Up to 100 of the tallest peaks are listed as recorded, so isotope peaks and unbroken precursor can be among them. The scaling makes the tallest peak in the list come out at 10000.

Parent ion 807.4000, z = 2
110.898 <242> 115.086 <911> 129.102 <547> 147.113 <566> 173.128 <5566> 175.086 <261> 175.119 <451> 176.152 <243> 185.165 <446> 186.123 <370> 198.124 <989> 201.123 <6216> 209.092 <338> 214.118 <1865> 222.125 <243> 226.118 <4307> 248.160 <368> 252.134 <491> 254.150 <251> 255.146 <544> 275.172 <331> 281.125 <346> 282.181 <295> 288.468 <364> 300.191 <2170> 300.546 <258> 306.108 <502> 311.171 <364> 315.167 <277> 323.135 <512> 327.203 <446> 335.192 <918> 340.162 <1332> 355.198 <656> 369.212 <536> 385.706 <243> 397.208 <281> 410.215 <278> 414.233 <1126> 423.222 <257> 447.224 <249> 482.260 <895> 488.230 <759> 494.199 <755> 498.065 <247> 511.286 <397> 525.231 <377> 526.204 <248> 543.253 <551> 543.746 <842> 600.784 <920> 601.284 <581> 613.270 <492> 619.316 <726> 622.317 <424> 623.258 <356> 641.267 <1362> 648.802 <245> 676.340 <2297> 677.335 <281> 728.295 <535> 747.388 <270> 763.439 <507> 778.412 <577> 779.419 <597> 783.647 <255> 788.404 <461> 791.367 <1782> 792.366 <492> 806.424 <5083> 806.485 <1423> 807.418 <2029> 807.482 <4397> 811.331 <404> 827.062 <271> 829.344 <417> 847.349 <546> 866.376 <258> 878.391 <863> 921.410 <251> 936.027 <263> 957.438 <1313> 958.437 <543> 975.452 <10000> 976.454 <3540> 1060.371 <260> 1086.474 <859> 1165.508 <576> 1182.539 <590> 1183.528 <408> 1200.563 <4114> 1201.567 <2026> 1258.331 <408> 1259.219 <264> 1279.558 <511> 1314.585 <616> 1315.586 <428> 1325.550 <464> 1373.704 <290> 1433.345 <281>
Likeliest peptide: SLVNPQPSN(+0.98)GHFSTK (confident, 99%)
PTMs: deamidation on N9 | Molecular formula: C70H108N20O24 | Monoisotopic mass: 1612.7845 Da | Error: +0.6 ppm | Intensity explained: 66% | Cleavages seen: 13 of 14 | Protein: Leucine--tRNA ligase, cytoplasmic (LARS1, Q9P2J5) | Residues: 1070-1084 | Order not fixed by the main ion series: S1-L2
Peak labels: 147.11 y1+, 248.16 y2+, 335.19 y3+, 482.26 y4+, 619.32 y5+, 676.34 y6+, 791.37 y7+, 878.39 y8+, 975.45 y9+, 488.23 y9++, 1200.56 y11+, 600.78 y11++, 201.12 b2+, 300.19 b3+, 414.23 b4+, 511.29 b5+, 129.10 y1-H2O+, 957.44 y9-H2O+, 1086.47 y10-NH3+, 543.25 y10-H2O++, 543.75 y10-NH3++, 1183.53 y11-NH3+, 648.80 y12-H2O++, 282.18 b3-H2O+, 397.21 b4-NH3+, 622.32 b6-NH3+, 173.13 a2+, 186.12 int(VN-CO), 198.12 int(PQ-CO), 214.12 int(VN), 226.12 int(PQ), 311.17 int(VNP), 327.20 int(LVN), 340.16 int(NPQ), 494.20 int(PSN(+0.98)GH), 525.23 int(PQPSN(+0.98)), 641.27 int(PSN(+0.98)GHF), 601.28 y11++ M+1, 792.37 y7+ M+1, 958.44 y9-H2O+ M+1, 976.45 y9+ M+1, 1201.57 y11+ M+1

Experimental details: Species of origin: Homo sapiens. The sample: clinical group: histologically normal; time: adult; material: B cells; extract: basic reversed-phase peptide fractionation; method: basic reversed-phase fractionation, LTQ Orbitrap Elite; fraction: 06. The experiment used HCD for fragmentation.